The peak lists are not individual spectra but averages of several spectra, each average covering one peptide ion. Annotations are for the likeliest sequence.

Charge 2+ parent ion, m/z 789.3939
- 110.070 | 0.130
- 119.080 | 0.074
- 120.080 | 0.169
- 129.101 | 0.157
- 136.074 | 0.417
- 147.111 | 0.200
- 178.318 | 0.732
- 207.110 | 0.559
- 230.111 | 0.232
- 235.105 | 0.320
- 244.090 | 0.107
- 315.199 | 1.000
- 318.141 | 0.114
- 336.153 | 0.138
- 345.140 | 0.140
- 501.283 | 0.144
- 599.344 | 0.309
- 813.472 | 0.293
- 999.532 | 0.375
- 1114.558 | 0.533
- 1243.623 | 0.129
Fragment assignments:
y1 +K 147.111
y3 +PA 315.199
y6 +VGQ 599.344
y8 +TL 813.472
y10 +GE 999.532
y11 +D 1114.558
b2 +AY 235.105
b3 +T 336.153
y1-H2O 129.101
b3-H2O 318.141
a2 207.110
internal-TQ 230.111
internal-QD 244.090
internal-TQD 345.140
immonium Y 136.074
Interpretation: AYTQDGETLVGQPAK
Certainty: 99%
Lower-ranked matches: -
Mods: none; Molecular formula: C68H108N18O25; Calculated monoisotopic mass: 1576.7733 Da; Explained intensity: 78%; Protein's organism: Escherichia coli

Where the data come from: This sample is of Escherichia coli origin. These are HCD spectra.